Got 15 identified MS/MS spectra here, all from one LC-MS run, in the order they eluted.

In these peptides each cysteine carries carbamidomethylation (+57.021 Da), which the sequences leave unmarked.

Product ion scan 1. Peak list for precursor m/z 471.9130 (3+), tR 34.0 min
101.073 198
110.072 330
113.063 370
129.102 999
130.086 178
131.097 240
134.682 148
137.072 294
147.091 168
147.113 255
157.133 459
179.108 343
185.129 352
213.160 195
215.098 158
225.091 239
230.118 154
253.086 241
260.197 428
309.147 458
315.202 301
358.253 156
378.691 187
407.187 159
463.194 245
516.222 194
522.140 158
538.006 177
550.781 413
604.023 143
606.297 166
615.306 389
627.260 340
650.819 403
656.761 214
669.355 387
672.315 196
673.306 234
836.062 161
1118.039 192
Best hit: LAETDSKPEQPAK
Assignment confidence: confident
Molecular formula: C60H100N16O23 | Precursor mass error: +1.7 ppm | Precursor neutral mass: 1412.717 Da | Order not fixed by the main ion series: T4-K7, P8-Q10, P11-A12
Assigned peaks:
- 129.102: y1-H2O
- 130.086: y1-NH3
- 147.113: y1
- 157.133: a2
- 185.129: b2
- 315.202: y3
- 550.781: y10^2
- 606.297: y11-H2O^2
- 615.306: y11^2
- 650.819: y12^2
- 669.355: y6

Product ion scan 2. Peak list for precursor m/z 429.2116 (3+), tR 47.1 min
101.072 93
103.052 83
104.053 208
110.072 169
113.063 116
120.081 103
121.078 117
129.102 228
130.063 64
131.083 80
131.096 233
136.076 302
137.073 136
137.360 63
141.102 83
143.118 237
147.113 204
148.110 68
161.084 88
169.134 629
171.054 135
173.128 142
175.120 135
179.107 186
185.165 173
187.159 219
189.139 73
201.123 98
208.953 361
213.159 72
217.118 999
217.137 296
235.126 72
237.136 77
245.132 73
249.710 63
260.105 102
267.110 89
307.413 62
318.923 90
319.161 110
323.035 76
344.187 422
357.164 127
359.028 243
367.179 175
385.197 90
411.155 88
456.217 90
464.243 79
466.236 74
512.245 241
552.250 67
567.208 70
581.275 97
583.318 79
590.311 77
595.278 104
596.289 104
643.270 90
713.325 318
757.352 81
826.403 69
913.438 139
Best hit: LMQSIGAEHGDK
Assignment confidence: confident
Molecular formula: C53H88N16O19S | Precursor mass error: -0.2 ppm | Precursor neutral mass: 1284.613 Da | Order not fixed by the main ion series: L1-M2, G6-E8, G10-D11
Assigned peaks:
- 101.072: Q immonium
- 104.053: M immonium
- 110.072: H immonium
- 129.102: y1-H2O
- 147.113: y1
- 217.137: a2
- 245.132: b2
- 319.161: y3
- 357.164: y7^2
- 456.217: y4
- 512.245: y10-H2O^2
- 713.325: y7
- 826.403: y8
- 913.438: y9

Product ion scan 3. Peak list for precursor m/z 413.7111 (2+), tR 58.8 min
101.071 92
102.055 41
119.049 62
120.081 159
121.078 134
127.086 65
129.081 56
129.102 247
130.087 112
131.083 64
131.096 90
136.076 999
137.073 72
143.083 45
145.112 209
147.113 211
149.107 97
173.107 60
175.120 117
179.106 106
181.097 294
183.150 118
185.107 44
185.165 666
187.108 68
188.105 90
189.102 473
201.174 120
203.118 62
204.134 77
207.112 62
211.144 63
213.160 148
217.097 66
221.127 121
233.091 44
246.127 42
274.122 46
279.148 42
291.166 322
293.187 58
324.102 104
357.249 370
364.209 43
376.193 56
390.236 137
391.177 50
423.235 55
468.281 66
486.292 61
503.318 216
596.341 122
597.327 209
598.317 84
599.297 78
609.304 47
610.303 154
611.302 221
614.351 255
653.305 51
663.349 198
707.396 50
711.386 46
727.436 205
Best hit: YCLVSGK
Assignment confidence: confident
Molecular formula: C36H59N9O11S | Precursor mass error: +2.6 ppm | Precursor neutral mass: 825.408 Da | Order not fixed by the main ion series: none
Assigned peaks:
- 129.102: y1-H2O
- 130.087: y1-NH3
- 136.076: Y immonium
- 147.113: y1
- 187.108: y2-NH3
- 204.134: y2
- 291.166: y3
- 324.102: b2
- 390.236: y4
- 486.292: y5-NH3
- 503.318: y5
- 663.349: y6

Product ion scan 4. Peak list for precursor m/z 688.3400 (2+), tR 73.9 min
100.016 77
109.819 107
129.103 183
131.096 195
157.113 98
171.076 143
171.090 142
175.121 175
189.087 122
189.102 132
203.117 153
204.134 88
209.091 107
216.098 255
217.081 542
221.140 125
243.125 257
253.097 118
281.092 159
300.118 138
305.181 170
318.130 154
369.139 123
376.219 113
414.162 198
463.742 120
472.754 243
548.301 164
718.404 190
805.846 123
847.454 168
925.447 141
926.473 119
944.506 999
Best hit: TDTNPEGLTAATGK
Assignment confidence: confident
Molecular formula: C56H94N16O24 | Precursor mass error: +2.0 ppm | Precursor neutral mass: 1374.665 Da | Order not fixed by the main ion series: T1-D2, G7-L8, T9-A10, G13-K14
Assigned peaks:
- 129.103: y1-H2O
- 189.087: a2
- 204.134: y2
- 216.098: int TN
- 217.081: b2
- 300.118: b3-H2O
- 305.181: y3
- 318.130: b3
- 376.219: y4
- 414.162: b4-H2O
- 463.742: y10-H2O^2
- 472.754: y10^2
- 548.301: y6
- 718.404: y8
- 847.454: y9
- 944.506: y10

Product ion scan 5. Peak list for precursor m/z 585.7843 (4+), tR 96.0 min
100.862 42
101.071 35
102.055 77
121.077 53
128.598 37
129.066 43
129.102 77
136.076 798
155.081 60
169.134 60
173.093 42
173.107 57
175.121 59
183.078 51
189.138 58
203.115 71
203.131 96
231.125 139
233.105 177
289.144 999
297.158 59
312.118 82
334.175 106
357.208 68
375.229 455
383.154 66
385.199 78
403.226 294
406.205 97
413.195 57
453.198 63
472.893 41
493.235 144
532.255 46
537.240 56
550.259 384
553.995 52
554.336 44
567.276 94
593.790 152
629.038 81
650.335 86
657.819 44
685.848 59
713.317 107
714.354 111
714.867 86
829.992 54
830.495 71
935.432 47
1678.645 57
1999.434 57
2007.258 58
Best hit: YKEEGHDTIILAGAEYGSGSSR
Assignment confidence: fairly confident
Molecular formula: C100H154N28O37 | Precursor mass error: +2.2 ppm | Precursor neutral mass: 2339.108 Da | Order not fixed by the main ion series: Y1-E4, G5-I9, A14-E15, Y16-G17, G19-S21
Assigned peaks:
- 102.055: E immonium
- 136.076: Y immonium
- 175.121: y1
- 406.205: y4
- 493.235: y5
- 532.255: y6-H2O
- 537.240: b9^2
- 550.259: b4
- 593.790: b10^2
- 650.335: b11^2
- 685.848: b12^2
- 713.317: y7
- 714.354: b13^2

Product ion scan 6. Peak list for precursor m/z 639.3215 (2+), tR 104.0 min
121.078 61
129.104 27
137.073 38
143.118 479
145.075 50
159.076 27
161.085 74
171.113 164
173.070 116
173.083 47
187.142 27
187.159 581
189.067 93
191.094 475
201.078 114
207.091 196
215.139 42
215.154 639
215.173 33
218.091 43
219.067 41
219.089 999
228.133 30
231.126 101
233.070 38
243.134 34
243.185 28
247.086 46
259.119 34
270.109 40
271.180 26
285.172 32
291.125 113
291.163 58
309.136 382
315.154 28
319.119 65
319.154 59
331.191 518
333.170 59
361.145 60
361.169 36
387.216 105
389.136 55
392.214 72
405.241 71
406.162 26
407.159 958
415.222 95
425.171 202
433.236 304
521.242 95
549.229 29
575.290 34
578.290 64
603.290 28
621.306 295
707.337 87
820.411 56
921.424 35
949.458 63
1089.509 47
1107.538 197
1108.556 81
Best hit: AVGTEIEWTSGK
Assignment confidence: fairly confident
Molecular formula: C56H88N14O20 | Precursor mass error: -1.2 ppm | Precursor neutral mass: 1276.628 Da | Order not fixed by the main ion series: A1-V2, S10-K12
Assigned peaks:
- 143.118: a2
- 171.113: b2
- 228.133: b3
- 291.163: y3
- 392.214: y4
- 578.290: y5
- 707.337: y6
- 820.411: y7
- 949.458: y8
- 1089.509: y10-H2O
- 1107.538: y10

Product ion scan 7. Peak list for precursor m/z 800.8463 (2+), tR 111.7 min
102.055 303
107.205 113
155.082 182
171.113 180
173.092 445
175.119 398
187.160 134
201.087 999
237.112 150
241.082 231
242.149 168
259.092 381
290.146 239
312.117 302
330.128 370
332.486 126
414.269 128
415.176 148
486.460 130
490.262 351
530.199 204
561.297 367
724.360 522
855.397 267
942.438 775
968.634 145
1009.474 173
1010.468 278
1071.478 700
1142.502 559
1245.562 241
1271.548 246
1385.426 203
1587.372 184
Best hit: AEEEAESMYASIDR
Assignment confidence: confident
Molecular formula: C65H101N17O28S | Precursor mass error: +3.6 ppm | Precursor neutral mass: 1599.678 Da | Order not fixed by the main ion series: A1-E2, S11-I12
Assigned peaks:
- 102.055: E immonium
- 173.092: a2
- 175.119: y1
- 201.087: b2
- 241.082: int EE-H2O
- 259.092: int EE
- 290.146: y2
- 312.117: b3-H2O
- 330.128: b3
- 490.262: y4
- 561.297: y5
- 724.360: y6
- 855.397: y7
- 942.438: y8
- 1071.478: y9
- 1142.502: y10
- 1271.548: y11

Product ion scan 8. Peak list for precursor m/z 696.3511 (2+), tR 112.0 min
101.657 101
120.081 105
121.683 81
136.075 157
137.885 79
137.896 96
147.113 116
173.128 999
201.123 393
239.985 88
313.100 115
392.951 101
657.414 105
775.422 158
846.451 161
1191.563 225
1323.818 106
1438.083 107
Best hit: SLEDTASDVEVVK
Assignment confidence: fairly confident
Molecular formula: C58H98N14O25 | Precursor mass error: +3.5 ppm | Precursor neutral mass: 1390.688 Da | Order not fixed by the main ion series: S1-L2, E3-T5, S7-V12
Assigned peaks:
- 147.113: y1
- 173.128: a2
- 201.123: b2
- 775.422: y7
- 846.451: y8
- 1191.563: y11

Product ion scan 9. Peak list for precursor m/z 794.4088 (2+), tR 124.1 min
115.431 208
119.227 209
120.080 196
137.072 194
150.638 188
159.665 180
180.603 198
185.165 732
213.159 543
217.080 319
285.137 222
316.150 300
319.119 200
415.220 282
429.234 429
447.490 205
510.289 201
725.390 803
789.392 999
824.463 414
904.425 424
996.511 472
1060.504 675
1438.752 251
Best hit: VLTDVGDVPIQEM[+15.9949]R
Assignment confidence: fairly confident
Molecular formula: C67H114N18O24S | Precursor mass error: +3.5 ppm | Precursor neutral mass: 1586.803 Da | Order not fixed by the main ion series: V1-L2, T3-D4, G6-V8, P9-R14
Assigned peaks:
- 185.165: a2
- 213.159: b2
- 217.080: int TD
- 316.150: int TDV
- 429.234: b4
- 510.289: b5-H2O
- 725.390: y6-CH4SO
- 789.392: y6
- 824.463: y7-CH4SO
- 996.511: y9-CH4SO
- 1060.504: y9

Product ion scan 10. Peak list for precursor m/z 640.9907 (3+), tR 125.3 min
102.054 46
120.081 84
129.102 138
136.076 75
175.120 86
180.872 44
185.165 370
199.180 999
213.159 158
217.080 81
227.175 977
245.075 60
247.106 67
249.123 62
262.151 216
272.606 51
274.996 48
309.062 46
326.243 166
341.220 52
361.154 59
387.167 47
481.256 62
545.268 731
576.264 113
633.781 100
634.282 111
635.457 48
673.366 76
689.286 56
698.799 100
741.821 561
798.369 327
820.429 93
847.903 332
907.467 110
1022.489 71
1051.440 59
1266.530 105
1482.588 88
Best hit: LLVISEDEDSFKPGESR
Assignment confidence: confident
Molecular formula: C83H133N21O31 | Precursor mass error: +1.4 ppm | Precursor neutral mass: 1919.950 Da | Order not fixed by the main ion series: S5-E6, P13-E15
Assigned peaks:
- 102.054: E immonium
- 120.081: F immonium
- 175.120: y1
- 185.165: int LV-CO
- 199.180: a2
- 213.159: int LV
- 217.080: int SE
- 227.175: b2
- 245.075: int ED
- 262.151: y2
- 326.243: b3
- 545.268: y5
- 576.264: y10^2
- 633.781: y11^2
- 634.282: y11^2 isotope
- 673.366: y6
- 741.821: y13^2
- 798.369: y14^2
- 820.429: y7
- 847.903: y15^2
- 907.467: y8
- 1022.489: y9

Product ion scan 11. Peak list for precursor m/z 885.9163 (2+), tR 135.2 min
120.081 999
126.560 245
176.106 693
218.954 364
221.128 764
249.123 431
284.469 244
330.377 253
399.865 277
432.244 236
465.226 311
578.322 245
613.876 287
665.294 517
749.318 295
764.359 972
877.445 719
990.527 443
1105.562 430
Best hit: FTGGDTSDLLVDEM[+15.9949]VR
Assignment confidence: fairly confident
Molecular formula: C74H119N19O29S | Precursor mass error: +2.2 ppm | Precursor neutral mass: 1769.818 Da | Order not fixed by the main ion series: F1-T2, G3-S7, D12-R16
Assigned peaks:
- 120.081: F immonium
- 221.128: a2
- 249.123: b2
- 665.294: y5
- 764.359: y6
- 877.445: y7
- 990.527: y8
- 1105.562: y9

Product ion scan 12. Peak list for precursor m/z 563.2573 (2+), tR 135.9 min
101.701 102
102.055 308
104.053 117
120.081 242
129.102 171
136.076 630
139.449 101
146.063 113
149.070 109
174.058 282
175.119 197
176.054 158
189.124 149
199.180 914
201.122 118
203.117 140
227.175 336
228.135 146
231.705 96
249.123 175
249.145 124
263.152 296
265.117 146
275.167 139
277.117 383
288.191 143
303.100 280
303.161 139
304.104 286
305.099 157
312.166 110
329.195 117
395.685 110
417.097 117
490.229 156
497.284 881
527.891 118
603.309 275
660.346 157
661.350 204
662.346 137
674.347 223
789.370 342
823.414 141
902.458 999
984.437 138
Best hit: [+42.0106]-MEYYPAPGR
Assignment confidence: confident
Molecular formula: C51H72N12O15S | Precursor mass error: +3.5 ppm | Precursor neutral mass: 1124.500 Da | Order not fixed by the main ion series: P5-A6, P7-G8
Assigned peaks:
- 102.055: E immonium
- 104.053: M immonium
- 136.076: Y immonium
- 146.063: a1
- 174.058: b1
- 175.119: y1
- 249.145: y5^2
- 303.100: b2
- 312.166: y3-NH3
- 329.195: y3
- 497.284: y5
- 660.346: y6
- 823.414: y7

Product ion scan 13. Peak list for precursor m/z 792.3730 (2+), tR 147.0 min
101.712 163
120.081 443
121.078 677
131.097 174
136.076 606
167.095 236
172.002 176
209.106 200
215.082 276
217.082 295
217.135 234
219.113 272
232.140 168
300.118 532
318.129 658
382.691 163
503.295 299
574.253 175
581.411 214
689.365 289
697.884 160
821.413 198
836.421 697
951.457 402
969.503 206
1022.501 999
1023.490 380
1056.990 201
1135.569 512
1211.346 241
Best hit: TDTMIADFGESAIGR
Assignment confidence: confident
Molecular formula: C66H106N18O25S | Precursor mass error: +1.1 ppm | Precursor neutral mass: 1582.731 Da | Order not fixed by the main ion series: T1-D2, G9-E10, S11-I13, G14-R15
Assigned peaks:
- 120.081: F immonium
- 217.082: b2
- 232.140: y2
- 300.118: b3-H2O
- 318.129: b3
- 503.295: y5
- 689.365: y7
- 836.421: y8
- 951.457: y9
- 1022.501: y10
- 1135.569: y11

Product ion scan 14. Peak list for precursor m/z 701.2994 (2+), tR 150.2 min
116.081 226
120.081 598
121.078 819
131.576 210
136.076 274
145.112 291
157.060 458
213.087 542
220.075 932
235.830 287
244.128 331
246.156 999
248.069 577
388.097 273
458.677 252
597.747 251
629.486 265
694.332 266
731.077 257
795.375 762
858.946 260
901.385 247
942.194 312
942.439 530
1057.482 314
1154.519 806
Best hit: CSPDFTFWDAR
Assignment confidence: confident
Molecular formula: C63H84N16O19S | Precursor mass error: +1.6 ppm | Precursor neutral mass: 1400.584 Da | Order not fixed by the main ion series: C1-S2, F7-D9, A10-R11
Assigned peaks:
- 120.081: F immonium
- 213.087: int PD
- 220.075: a2
- 246.156: y2
- 248.069: b2
- 694.332: y5
- 795.375: y6
- 942.439: y7
- 1057.482: y8
- 1154.519: y9

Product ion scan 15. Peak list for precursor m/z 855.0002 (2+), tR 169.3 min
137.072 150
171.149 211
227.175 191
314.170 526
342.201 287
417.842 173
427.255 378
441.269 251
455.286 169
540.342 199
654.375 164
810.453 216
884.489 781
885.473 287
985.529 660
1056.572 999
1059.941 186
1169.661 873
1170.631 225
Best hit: VVDLLLATPEEQILR
Assignment confidence: fairly confident
Molecular formula: C77H133N19O24 | Precursor mass error: +5.1 ppm | Precursor neutral mass: 1707.986 Da | Order not fixed by the main ion series: V1-D3, P9-R15
Assigned peaks:
- 171.149: a2
- 227.175: int LL
- 314.170: b3
- 342.201: int DLL
- 427.255: b4
- 441.269: int VDLL
- 455.286: int DLLL
- 540.342: b5
- 884.489: y7
- 985.529: y8
- 1056.572: y9
- 1169.661: y10

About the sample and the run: The sample comes from Physcomitrium patens. 15N metabolic labelling of protonema, mill homogenisation, SDS extraction, FASP tryptic digestion; nanoLC C18 50 cm gradient on Q Exactive Plus, positive mode, top-12 HCD data-dependent acquisition. The sample: material: protonema; treatment: low light; mixed genotypes: wild type background (plastid roGFP2 sensor line) and gr1 knockout. Digestion protease: trypsin. Fragmentation was carried out by HCD.